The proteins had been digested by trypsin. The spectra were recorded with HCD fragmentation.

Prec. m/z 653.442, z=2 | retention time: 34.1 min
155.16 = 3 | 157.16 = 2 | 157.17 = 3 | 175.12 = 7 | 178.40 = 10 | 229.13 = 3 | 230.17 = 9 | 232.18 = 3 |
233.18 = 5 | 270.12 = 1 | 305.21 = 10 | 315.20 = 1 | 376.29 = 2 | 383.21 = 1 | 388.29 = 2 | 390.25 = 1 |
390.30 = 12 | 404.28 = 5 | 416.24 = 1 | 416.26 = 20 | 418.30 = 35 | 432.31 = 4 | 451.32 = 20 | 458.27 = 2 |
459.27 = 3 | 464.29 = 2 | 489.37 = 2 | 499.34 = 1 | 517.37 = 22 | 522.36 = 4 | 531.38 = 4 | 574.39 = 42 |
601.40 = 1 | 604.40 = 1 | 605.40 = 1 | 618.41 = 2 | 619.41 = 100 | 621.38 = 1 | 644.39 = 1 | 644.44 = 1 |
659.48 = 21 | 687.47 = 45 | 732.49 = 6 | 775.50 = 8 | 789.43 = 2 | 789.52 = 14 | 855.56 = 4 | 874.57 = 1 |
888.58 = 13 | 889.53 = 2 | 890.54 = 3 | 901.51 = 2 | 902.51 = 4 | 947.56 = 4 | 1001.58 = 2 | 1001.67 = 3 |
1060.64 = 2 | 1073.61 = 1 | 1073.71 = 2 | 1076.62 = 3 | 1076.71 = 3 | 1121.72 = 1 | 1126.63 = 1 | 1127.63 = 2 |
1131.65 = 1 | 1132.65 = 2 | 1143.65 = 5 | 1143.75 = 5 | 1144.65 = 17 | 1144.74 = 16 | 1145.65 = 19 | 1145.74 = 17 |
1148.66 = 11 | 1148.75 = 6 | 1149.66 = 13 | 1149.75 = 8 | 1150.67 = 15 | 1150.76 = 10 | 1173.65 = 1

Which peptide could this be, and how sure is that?
[TMTpro]-LVGIPAK[TMTpro]
P(correct): 0.99

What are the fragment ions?
- y1, 451.32
- y2, 522.36
- y3, 619.41
- y4, 732.49
- y5, 789.52
- y6, 888.58
- b1, 418.30
- b2, 517.37
- b3, 574.39
- b4, 687.47
- b6, 855.56
- y3-H2O, 601.40
- a1, 390.30
- a2, 489.37
- a4, 659.48
- precursor-H2O++, 644.44
- intact tag, 305.21

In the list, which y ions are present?
y1, y2, y3, y4, y5 and y6.